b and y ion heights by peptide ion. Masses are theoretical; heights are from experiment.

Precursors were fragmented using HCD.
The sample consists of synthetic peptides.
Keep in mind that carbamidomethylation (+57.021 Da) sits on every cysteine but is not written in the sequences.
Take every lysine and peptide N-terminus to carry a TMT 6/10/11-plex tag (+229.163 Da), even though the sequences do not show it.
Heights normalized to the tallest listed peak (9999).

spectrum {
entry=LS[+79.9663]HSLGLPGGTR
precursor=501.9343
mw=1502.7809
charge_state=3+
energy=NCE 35
|| Peak m/z || norm. int. || Annotation ||
|| 175.119 || 1000 || y1 ||
|| 244.135 || 3300 || y5(2+) ||
|| 324.159 || 900 || b3(2+) ||
|| 333.188 || 300 || y3 ||
|| 343.254 || 500 || b1 ||
|| 367.675 || 1300 || b4(2+) ||
|| 390.210 || 1700 || y4 ||
|| 424.217 || 100 || b5(2+) ||
|| 452.728 || 1999 || b6(2+) ||
|| 487.262 || 9999 || y5 ||
|| 600.346 || 400 || y6 ||
|| 657.368 || 4199 || y7 ||
|| 770.452 || 1100 || y8 ||
|| 857.484 || 600 || y9 ||
|| 904.449 || 300 || b6 ||
}

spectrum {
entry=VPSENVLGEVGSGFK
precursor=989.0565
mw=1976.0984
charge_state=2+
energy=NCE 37
|| Peak m/z || norm. int. || Annotation ||
|| 329.239 || 9999 || b1 ||
|| 376.276 || 3000 || y1 ||
|| 426.291 || 200 || b2 ||
|| 513.323 || 400 || b3 ||
|| 523.344 || 1000 || y2 ||
|| 580.366 || 1999 || y3 ||
|| 642.366 || 1000 || b4 ||
|| 667.398 || 1500 || y4 ||
|| 724.419 || 4199 || y5 ||
|| 756.409 || 1899 || b5 ||
|| 823.488 || 2600 || y6 ||
|| 824.941 || 200 || y14(2+) ||
|| 855.477 || 1400 || b6 ||
|| 952.530 || 800 || y7 ||
|| 968.561 || 800 || b7 ||
|| 1009.552 || 3501 || y8 ||
|| 1025.583 || 300 || b8 ||
|| 1122.636 || 2099 || y9 ||
|| 1154.625 || 900 || b9 ||
|| 1221.704 || 400 || y10 ||
|| 1253.694 || 300 || b10 ||
|| 1310.715 || 100 || b11 ||
|| 1335.747 || 500 || y11 ||
|| 1464.790 || 100 || y12 ||
|| 1551.822 || 200 || y13 ||
|| 1648.874 || 1500 || y14 ||
}

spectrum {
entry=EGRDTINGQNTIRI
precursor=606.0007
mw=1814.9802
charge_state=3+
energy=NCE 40
|| Peak m/z || norm. int. || Annotation ||
|| 132.102 || 800 || y1 ||
|| 286.671 || 2600 || b3(2+) ||
|| 288.203 || 2900 || y2 ||
|| 308.692 || 1200 || y5(2+) ||
|| 344.185 || 6601 || b4(2+) ||
|| 359.213 || 3100 || b1 ||
|| 394.709 || 1300 || b5(2+) ||
|| 401.287 || 1999 || y3 ||
|| 416.234 || 1500 || b2 ||
|| 502.335 || 1400 || y4 ||
|| 508.272 || 3999 || b7(2+) ||
|| 536.783 || 3000 || b8(2+) ||
|| 600.812 || 7900 || b9(2+) ||
|| 616.378 || 3899 || y5 ||
|| 657.834 || 9999 || b10(2+) ||
|| 687.362 || 1200 || b4 ||
|| 708.357 || 6298 || b11(2+) ||
|| 729.395 || 3701 || y13(2+) ||
|| 764.899 || 3798 || b12(2+) ||
|| 801.458 || 3798 || y7 ||
|| 915.501 || 6401 || y8 ||
|| 1028.585 || 1200 || y9 ||
|| 1129.632 || 1999 || y10 ||
}

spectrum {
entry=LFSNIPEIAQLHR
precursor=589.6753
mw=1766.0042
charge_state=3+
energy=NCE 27
|| Peak m/z || norm. int. || Annotation ||
|| 175.119 || 500 || y1 ||
|| 312.178 || 600 || y2 ||
|| 312.682 || 300 || y5(2+) ||
|| 343.254 || 200 || b1 ||
|| 369.224 || 500 || y6(2+) ||
|| 425.262 || 500 || y3 ||
|| 482.272 || 9999 || y8(2+) ||
|| 490.323 || 500 || b2 ||
|| 538.814 || 300 || y9(2+) ||
|| 553.320 || 1000 || y4 ||
|| 577.355 || 500 || b3 ||
|| 624.358 || 2199 || y5 ||
|| 691.398 || 8798 || b4 ||
|| 737.442 || 1500 || y6 ||
|| 796.954 || 200 || b12(2+) ||
|| 804.482 || 5698 || b5 ||
|| 866.484 || 1100 || y7 ||
|| 963.537 || 6201 || y8 ||
|| 1030.577 || 700 || b7 ||
}

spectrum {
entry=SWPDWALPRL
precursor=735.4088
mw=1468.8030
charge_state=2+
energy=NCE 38
|| Peak m/z || norm. int. || Annotation ||
|| 288.203 || 200 || y2 ||
|| 317.202 || 7797 || b1 ||
|| 385.256 || 2900 || y3 ||
|| 484.272 || 100 || y8(2+) ||
|| 498.340 || 700 || y4 ||
|| 503.282 || 5097 || b2 ||
|| 569.377 || 800 || y5 ||
|| 600.334 || 100 || b3 ||
|| 669.861 || 700 || b9(2+) ||
|| 715.361 || 8900 || b4 ||
|| 755.456 || 9999 || y6 ||
|| 870.483 || 500 || y7 ||
|| 901.441 || 1400 || b5 ||
|| 967.536 || 3000 || y8 ||
|| 972.478 || 2900 || b6 ||
|| 1085.562 || 1200 || b7 ||
|| 1153.615 || 900 || y9 ||
|| 1182.615 || 100 || b8 ||
}

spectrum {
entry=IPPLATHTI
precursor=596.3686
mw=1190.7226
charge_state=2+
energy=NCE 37
|| Peak m/z || norm. int. || Annotation ||
|| 132.102 || 300 || y1 ||
|| 233.150 || 1000 || y2 ||
|| 343.254 || 9999 || b1 ||
|| 370.208 || 1500 || y3 ||
|| 440.307 || 800 || b2 ||
|| 530.821 || 2600 || b8(2+) ||
|| 650.444 || 2800 || b4 ||
|| 721.481 || 5000 || b5 ||
|| 752.430 || 400 || y7 ||
|| 822.529 || 7001 || b6 ||
|| 849.483 || 2199 || y8 ||
}